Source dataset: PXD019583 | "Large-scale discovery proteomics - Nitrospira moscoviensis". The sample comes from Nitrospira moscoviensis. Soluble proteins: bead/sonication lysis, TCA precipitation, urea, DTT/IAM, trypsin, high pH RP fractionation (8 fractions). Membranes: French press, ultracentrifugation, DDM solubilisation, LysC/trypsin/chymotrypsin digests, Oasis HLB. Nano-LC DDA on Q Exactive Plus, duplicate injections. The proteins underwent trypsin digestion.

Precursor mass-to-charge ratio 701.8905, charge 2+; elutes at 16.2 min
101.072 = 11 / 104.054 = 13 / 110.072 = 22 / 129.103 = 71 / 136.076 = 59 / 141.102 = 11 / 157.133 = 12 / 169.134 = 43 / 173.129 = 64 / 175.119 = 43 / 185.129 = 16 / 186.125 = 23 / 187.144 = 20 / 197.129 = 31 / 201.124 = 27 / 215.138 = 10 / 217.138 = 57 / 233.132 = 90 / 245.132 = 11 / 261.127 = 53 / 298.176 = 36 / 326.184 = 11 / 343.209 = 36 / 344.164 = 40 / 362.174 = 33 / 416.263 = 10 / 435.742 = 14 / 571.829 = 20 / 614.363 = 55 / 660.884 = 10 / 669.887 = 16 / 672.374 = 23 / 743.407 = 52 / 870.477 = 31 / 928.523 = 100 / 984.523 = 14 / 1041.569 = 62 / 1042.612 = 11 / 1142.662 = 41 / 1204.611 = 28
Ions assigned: immonium M 104.054 | y1 175.119 | internal GK 186.125 | internal IT-CO 187.144 | b2-CH4SO 197.129 | internal IT 215.138 | a2 233.132 | b2 261.127 | b3-CH4SO 298.176 | y3-NH3 326.184 | y3 343.209 | b3-H2O 344.164 | b3 362.174 | y11^2+ 571.829 | y6 614.363 | y7 743.407 | y9 928.523 | y11 1142.662
Call: M[+15.9949]ITLGKEGTLPAR (prob. 0.99)
Formula: C60H107N17O19S | Monoisotopic mass: 1401.7650 Da | Bonds covered: 7 of 12 | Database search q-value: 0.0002